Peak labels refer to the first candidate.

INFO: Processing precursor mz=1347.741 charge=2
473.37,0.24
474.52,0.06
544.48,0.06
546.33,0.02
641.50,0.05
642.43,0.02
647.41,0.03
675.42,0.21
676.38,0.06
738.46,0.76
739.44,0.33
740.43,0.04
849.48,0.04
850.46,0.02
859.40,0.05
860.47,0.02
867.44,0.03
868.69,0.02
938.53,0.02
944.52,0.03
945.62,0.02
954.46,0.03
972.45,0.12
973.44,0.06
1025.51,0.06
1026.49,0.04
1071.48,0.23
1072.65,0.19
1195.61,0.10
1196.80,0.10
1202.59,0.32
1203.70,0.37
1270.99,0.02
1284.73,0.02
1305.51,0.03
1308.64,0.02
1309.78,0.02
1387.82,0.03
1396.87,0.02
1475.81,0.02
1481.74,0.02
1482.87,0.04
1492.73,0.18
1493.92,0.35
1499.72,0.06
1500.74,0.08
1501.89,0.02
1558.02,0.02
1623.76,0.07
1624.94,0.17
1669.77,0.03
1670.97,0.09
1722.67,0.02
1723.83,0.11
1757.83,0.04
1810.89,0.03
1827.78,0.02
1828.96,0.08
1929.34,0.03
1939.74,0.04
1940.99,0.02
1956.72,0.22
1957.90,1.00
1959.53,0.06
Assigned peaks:
473.37: y_2
474.52: y_2 iso1
544.48: y_3
546.33: b_3
641.50: y_4
642.43: y_4 iso1
647.41: a_4
675.42: b_4
676.38: b_4 iso1
738.46: y_5
739.44: y_5 iso1
849.48: y_6-H2O
859.40: b_6
860.47: b_6 iso1
867.44: y_6
938.53: y_7
944.52: a_7
954.46: b_7-H2O
972.45: b_7
973.44: b_7 iso1
1025.51: y_8
1026.49: y_8 iso1
1071.48: b_8
1072.65: b_8 iso1
1195.61: y_10
1202.59: b_9
1308.64: y_11
1309.78: y_11 iso1
1475.81: y_13-NH3
1481.74: b_12-H2O
1482.87: b_12-NH3
1492.73: y_13
1499.72: b_12
1623.76: y_14
1669.77: b_14
1810.89: b_16-NH3
1827.78: b_16
1956.72: b_17
Top hit: (+229.16)-QSTEPSIVMPSIGLSAEPPAPK(+229.16)
Confidence: 99%
Modified residues: a TMT 6/10/11-plex tag on the N-terminus and a TMT 6/10/11-plex tag on K22
Explained intensity: 58%
Cleavages seen: 15 of 21
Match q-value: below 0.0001
Organism: Mus musculus

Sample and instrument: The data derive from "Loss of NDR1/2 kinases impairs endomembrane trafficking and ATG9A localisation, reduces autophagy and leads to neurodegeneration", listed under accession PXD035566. The specimen is from Mus musculus. The sample: strain: C57BL/6J background; material: hippocampus; time: postnatal day 20; extract: total proteome (phospho-enrichment flow-through), high-pH reversed-phase fraction; tmt mix: 5 control and 5 Ndr1/2 double knockout hippocampi; fraction: high-pH fraction 4. Digest: trypsin. Setup: Orbitrap Eclipse, CID. Fragments were measured at unit resolution, so match them within 0.5 m/z.